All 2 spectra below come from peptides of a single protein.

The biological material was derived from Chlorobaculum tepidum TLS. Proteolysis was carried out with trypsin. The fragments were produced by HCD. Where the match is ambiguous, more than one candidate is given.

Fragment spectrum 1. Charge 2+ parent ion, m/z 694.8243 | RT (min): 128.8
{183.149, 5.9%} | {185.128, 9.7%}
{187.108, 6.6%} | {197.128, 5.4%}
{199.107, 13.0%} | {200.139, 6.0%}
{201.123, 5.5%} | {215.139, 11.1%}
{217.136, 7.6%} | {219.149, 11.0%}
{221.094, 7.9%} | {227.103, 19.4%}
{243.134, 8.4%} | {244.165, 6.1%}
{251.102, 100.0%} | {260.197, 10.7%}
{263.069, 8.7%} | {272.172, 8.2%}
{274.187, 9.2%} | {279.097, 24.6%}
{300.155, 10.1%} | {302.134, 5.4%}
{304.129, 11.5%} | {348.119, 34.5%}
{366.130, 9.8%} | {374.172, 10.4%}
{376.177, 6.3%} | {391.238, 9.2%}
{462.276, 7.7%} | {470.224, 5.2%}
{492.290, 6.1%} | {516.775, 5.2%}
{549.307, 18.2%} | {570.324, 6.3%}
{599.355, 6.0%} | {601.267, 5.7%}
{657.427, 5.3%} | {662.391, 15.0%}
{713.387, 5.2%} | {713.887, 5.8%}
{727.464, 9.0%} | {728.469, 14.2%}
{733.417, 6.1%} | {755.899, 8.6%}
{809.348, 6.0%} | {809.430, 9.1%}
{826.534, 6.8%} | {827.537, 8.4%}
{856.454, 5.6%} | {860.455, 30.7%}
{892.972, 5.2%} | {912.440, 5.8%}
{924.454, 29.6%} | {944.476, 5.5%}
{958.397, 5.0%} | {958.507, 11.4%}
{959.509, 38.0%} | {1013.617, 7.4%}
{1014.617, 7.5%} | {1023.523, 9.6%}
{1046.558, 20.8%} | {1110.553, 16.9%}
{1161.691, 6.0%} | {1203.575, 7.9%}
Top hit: DYSVDM[Oxidation]ISAMIK
P(correct): 99%
Assignments: [(251.10, "a2"), (260.20, "y2"), (279.10, "b2"), (302.13, "internal SVD"), (348.12, "b3-H2O"), (366.13, "b3"), (391.24, "y3"), (462.28, "y4"), (549.31, "y5"), (662.39, "y6"), (809.43, "y7"), (860.46, "y8-CH4SO"), (924.45, "y8"), (1023.52, "y9"), (1046.56, "y10-CH4SO"), (1110.55, "y10")]

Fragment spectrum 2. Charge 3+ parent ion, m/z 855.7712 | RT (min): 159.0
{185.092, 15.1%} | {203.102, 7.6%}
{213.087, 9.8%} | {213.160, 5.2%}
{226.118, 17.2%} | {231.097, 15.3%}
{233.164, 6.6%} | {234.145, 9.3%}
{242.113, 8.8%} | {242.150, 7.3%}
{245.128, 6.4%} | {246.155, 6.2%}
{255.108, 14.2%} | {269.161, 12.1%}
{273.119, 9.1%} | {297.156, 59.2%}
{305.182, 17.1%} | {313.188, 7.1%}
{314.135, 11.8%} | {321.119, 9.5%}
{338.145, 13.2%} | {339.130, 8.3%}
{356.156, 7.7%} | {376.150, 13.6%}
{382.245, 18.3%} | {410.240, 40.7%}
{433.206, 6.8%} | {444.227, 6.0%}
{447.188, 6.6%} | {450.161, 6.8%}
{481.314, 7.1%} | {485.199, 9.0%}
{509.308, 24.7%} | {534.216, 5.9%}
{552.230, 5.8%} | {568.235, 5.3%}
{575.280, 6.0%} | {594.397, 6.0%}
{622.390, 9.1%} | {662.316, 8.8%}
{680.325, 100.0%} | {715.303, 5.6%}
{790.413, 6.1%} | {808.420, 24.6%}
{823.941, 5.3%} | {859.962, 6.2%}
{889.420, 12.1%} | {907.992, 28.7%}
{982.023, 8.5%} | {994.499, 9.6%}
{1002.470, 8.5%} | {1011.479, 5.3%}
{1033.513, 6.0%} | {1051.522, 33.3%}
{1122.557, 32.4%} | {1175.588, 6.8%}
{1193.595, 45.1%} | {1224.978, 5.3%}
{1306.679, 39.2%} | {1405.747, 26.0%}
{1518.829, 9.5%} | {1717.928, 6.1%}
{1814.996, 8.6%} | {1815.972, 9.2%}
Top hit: NGTTETFPAGAIVLAAGWKPYDASK
P(correct): 99%
Assignments: [(185.09, "internal TT-H2O"), (203.10, "internal TT"), (213.09, "internal TE-H2O"), (213.16, "internal IV"), (226.12, "internal PAG"), (231.10, "internal TE"), (234.15, "y2"), (242.15, "internal GAI"), (245.13, "internal FP"), (255.11, "b3-H2O"), (273.12, "b3"), (297.16, "internal PAGA"), (305.18, "y3"), (313.19, "internal AGAI"), (356.16, "b4-H2O"), (376.15, "internal PYD"), (410.24, "internal PAGAI"), (447.19, "internal PYDA"), (485.20, "b5-H2O"), (509.31, "internal PAGAIV"), (534.22, "internal PYDAS"), (662.32, "y6-H2O"), (680.33, "y6"), (790.41, "y7-H2O"), (808.42, "y7"), (823.94, "y16++"), (907.99, "y18++"), (994.50, "y8"), (1033.51, "y9-H2O"), (1051.52, "y9"), (1122.56, "y10"), (1175.59, "y11-H2O"), (1193.60, "y11"), (1306.68, "y12"), (1405.75, "y13"), (1518.83, "y14"), (1717.93, "y17")]

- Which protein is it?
  Heterodisulfide reductase, subunit A/hydrogenase, delta subunit, putative (CT0867, Q8KE25).

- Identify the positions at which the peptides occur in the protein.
  NGTTETFPAGAIVLAAGWKPYDASK (239-263), DYSVDMISAMIK (596-607).

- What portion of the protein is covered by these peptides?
  37 of 750 residues covered (5%).